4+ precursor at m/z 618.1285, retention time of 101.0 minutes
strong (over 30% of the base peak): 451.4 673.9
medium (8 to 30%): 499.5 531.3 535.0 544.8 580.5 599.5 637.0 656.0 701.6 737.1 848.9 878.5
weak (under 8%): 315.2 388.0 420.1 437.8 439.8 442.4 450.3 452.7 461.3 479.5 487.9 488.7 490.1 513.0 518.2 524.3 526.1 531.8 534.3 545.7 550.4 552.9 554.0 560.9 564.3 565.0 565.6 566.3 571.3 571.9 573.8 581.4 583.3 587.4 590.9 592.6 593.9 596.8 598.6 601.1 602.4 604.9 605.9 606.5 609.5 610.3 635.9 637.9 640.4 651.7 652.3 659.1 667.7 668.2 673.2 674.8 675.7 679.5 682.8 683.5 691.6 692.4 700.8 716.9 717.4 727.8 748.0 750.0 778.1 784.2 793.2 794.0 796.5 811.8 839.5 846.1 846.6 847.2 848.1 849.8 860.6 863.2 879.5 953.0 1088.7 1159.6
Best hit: [TMTpro]-LFPDTPLALEANK[TMTpro]K[TMTpro] (prob. 0.99)
Mods: a TMTpro tag on the N-terminus, a TMTpro tag on K13 and a TMTpro tag on K14; Error: +1.0 ppm; Share of listed intensity explained: 45%; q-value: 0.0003; Organism: Mus musculus; Measured neutral mass: 2468.485 Da; Order taken from the database: L1-F2, P3-T5, P6-L7
Ion assignments:
- 442.4: y2^2+
- 451.4: y1
- 499.5: y3^2+
- 535.0: y4^2+
- 544.8: b7^2+
- 580.5: b8^2+
- 599.5: y5^2+
- 635.9: y12^3+
- 637.0: b9^2+
- 656.0: y6^2+
- 691.6: y7^2+
- 701.6: b10^2+
- 737.1: b11^2+
- 796.5: y9^2+
- 878.5: b5
- 879.5: b5 13C
- 1159.6: b8

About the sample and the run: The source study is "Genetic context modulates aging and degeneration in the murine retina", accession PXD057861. The sample was prepared from Mus musculus. Proteins were cut into peptides with trypsin. Mass spectrometer: Orbitrap Eclipse. Fragmentation method: CID. Fragment tolerance: 0.5 m/z.